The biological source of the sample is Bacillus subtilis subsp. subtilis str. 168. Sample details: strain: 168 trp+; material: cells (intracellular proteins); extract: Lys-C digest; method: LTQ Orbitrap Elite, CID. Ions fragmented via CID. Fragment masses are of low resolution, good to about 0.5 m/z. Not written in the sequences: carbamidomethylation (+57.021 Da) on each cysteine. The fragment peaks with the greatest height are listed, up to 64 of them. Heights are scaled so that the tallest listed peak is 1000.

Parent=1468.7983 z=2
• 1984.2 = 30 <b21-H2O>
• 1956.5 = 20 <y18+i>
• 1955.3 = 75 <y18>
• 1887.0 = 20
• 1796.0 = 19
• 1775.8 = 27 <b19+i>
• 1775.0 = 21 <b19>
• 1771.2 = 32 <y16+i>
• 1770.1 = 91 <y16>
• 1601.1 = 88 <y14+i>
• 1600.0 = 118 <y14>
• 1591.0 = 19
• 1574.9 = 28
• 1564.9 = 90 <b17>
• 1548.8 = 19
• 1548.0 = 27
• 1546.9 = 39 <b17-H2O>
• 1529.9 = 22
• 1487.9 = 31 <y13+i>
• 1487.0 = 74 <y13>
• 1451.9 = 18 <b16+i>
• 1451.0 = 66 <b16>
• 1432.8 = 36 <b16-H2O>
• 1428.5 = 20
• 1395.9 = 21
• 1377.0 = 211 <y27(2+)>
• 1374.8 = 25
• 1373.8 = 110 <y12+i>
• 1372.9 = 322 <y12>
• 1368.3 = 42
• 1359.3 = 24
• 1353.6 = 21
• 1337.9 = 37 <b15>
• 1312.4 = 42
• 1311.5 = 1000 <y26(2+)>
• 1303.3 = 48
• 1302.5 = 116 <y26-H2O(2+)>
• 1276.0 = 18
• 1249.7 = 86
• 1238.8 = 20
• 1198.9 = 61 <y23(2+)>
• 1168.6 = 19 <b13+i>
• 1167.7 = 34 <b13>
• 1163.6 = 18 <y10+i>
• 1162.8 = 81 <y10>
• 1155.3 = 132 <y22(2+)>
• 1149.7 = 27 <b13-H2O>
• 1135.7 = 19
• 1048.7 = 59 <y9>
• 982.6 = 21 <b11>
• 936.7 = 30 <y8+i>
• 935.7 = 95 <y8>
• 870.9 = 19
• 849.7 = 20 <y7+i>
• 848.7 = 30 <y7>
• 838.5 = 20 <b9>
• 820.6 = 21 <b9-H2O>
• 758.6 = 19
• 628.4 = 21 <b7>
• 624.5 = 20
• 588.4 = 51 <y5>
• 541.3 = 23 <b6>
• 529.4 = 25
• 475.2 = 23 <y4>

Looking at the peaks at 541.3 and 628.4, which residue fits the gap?
It works out to 87.1, which fits serine (S) (residue mass 87.0).

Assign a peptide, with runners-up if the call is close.
AIMPGASPIGSGQGILNPLNLSFIIEQAK (confidence 99%)